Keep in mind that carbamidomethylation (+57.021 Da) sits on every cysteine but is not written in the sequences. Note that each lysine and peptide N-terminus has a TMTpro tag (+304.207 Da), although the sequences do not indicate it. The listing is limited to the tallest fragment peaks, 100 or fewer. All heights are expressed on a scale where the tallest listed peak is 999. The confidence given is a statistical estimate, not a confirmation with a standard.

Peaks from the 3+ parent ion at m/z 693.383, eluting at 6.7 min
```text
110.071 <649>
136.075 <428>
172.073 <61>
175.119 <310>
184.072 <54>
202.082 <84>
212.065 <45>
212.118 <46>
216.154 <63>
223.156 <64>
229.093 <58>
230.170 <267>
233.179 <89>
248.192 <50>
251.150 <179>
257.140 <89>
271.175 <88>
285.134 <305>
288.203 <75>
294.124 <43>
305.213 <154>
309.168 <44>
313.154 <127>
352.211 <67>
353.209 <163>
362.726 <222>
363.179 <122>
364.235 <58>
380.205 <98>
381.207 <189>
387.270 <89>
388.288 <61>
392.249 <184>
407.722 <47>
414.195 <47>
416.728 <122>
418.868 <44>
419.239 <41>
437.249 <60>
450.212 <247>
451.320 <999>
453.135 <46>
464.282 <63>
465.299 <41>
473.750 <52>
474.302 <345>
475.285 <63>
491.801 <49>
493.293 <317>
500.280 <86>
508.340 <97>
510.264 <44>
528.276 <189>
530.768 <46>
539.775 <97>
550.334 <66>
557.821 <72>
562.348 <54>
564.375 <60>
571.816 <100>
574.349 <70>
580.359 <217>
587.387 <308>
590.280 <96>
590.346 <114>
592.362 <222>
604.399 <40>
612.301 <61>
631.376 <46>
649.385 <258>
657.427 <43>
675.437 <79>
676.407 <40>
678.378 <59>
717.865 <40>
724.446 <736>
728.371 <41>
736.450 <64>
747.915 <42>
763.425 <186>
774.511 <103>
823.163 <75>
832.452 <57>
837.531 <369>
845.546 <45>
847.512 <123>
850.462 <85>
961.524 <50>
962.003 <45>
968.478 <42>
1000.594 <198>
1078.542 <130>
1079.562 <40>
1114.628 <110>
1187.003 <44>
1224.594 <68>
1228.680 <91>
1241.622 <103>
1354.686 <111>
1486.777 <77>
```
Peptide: STVGNSNNYLHLSVLR
Certainty: high, 99%
Other contenders: nothing close
Molecular formula: C84[13C]7H149N25[15N]2O28 | Intensity explained: 52% | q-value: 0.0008 | Source protein: Complement C3 (C3, P01024) | Protein positions: 447-462 | Species: Homo sapiens | Residues whose order the peaks leave open: none
Assignments: imm H (110.07), imm Y (136.08), GN internal (172.07), y1 (175.12), NS-H2O internal (184.07), NS internal (202.08), LH-CO internal (223.16), NN internal (229.09), LH internal (251.15), y2-NH3 (271.18), y2 (288.20), whole tag (305.21), y6^2 (362.73), LHL internal (364.24), y3 (387.27), b1 (392.25), HLSV internal (437.25), a2 (465.30), y4 (474.30), b2-H2O (475.29), b2 (493.29), y9^2 (557.82), b3-H2O (574.35), y5 (587.39), b3 (592.36), b4-H2O (631.38), b4 (649.39), y6 (724.45), b5 (763.43), b6-H2O (832.45), y7 (837.53), b6 (850.46), y8 (1000.59), b8 (1078.54), y9 (1114.63), y10 (1228.68), b10 (1354.69), y13 (1486.78)

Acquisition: The sample comes from Homo sapiens. The digesting enzyme was trypsin. Tandem mass spectra were obtained on Orbitrap Astral by means of HCD fragmentation.